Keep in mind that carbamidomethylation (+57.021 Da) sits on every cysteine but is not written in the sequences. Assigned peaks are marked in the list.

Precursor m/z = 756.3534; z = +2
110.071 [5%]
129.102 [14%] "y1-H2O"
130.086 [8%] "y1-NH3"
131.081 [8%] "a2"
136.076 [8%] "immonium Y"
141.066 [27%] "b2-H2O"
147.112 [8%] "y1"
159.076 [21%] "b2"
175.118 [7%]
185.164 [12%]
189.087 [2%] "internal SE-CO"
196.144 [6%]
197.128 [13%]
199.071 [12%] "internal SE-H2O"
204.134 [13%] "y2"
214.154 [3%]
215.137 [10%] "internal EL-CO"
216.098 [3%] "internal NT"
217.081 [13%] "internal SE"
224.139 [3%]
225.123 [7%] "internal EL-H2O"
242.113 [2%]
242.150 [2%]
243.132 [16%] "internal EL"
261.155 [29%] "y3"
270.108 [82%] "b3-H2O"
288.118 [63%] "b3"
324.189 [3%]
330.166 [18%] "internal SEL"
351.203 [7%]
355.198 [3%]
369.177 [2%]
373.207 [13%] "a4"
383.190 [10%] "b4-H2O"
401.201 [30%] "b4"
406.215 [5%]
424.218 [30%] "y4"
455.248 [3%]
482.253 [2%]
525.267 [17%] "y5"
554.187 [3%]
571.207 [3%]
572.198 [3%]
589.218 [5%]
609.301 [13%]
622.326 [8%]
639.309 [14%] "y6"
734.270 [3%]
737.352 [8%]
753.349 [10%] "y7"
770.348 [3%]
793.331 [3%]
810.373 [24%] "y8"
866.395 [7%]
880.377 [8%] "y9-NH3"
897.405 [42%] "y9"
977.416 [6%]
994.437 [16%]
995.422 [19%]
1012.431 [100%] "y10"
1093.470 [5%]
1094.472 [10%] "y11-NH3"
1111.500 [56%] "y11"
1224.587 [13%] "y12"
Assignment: ASELVDSGNNTYGGK
Est. probability: 0.99
Modified residues: none; Molecular formula: C62H98N18O26; Calculated mass: 1510.6900 Da; Precursor mass error: +1.5 ppm; Intensity explained: 80%; Cleavages seen: 13 of 14; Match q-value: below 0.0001

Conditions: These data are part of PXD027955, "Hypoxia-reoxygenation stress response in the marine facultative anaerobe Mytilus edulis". Organism: Mytilus edulis. Experimental condition: material: digestive gland mitochondria; extract: phosphoprotein enrichment; treatment: hypoxia-reoxygenation (10 min anoxia, 15 min reoxygenation). Enzyme: trypsin. The instrument in this experiment was Q Exactive.